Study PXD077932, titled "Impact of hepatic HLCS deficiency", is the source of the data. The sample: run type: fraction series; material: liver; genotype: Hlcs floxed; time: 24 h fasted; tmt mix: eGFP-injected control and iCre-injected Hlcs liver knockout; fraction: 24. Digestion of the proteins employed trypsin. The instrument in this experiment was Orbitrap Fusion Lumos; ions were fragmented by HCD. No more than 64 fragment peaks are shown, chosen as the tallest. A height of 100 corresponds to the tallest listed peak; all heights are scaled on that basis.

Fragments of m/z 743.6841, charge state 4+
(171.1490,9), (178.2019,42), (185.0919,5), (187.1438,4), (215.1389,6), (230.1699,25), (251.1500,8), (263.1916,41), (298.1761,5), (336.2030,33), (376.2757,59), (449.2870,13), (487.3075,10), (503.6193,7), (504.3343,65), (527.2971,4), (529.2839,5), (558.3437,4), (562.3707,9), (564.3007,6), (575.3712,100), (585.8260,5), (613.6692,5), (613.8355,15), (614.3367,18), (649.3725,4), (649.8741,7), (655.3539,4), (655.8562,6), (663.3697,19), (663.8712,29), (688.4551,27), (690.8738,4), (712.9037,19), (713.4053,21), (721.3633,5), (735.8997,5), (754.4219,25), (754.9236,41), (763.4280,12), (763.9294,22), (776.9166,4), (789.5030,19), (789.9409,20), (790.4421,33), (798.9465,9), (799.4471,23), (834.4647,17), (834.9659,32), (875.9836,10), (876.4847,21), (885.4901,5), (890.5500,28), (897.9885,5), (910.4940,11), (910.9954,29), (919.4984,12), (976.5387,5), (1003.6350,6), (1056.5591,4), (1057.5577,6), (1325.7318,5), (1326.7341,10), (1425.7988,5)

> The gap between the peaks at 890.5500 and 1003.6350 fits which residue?
With a residue mass of 113.0841, leucine or isoleucine (L/I) matches the gap of 113.0850.

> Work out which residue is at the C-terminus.
Lysine (K).

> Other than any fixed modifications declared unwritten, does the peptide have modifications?
Yes, it has a TMT 6/10/11-plex tag on K26.

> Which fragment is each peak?
376.2757 is y_1 +K[TMT6plex], 504.3343 is y_2 +Q, 575.3712 is y_3 +A, 688.4551 is y_4 +L, 789.5030 is y_5 +T, 890.5500 is y_6 +T, 1003.6350 is y_7 +I, 336.2030 is b_3 +VVH, 449.2870 is b_4 +L, 562.3707 is b_5 +L, 919.4984 is b_8 +NDQ, 1056.5591 is b_9 +H, 613.8355 is b_11^2 +LG, 1325.7318 is b_12 +V, 663.3697 is b_12^2, 712.9037 is b_13^2 +V, 763.4280 is b_14^2 +T, 798.9465 is b_15^2 +A, 834.4647 is b_16^2 +A, 487.3075 is y_2-NH3, 558.3437 is y_3-NH3, 754.4219 is b_14-H2O^2, 789.9409 is b_15-H2O^2, 875.9836 is b_17-H2O^2, 976.5387 is b_19-NH3^2, 171.1490 is a_2, 187.1438 is int IT-CO, 215.1389 is int IT, 251.1500 is int HL, 230.1699 is intact tag, 614.3367 is b_11^2 13C, 663.8712 is b_12^2 13C, 713.4053 is b_13^2 13C, 754.9236 is b_14-H2O^2 13C, 763.9294 is b_14^2 13C, 790.4421 is b_15-H2O^2 13C, 834.9659 is b_16^2 13C

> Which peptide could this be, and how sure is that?
VVHLLNDQHLGVVTAATSLITTLAQK[TMT6plex], probability 99%

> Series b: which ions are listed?
b3, b4, b5, b8, b9, b11, b12, b13, b14, b15 and b16.

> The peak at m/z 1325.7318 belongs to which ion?
At m/z 1325.7318 the ion is b_12, which denotes the first 12 residues (VVHLLNDQHLGV), charge 1+.

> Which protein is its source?
AP-2 complex subunit alpha-2 (Ap2a2, P17427), residues 192 to 217.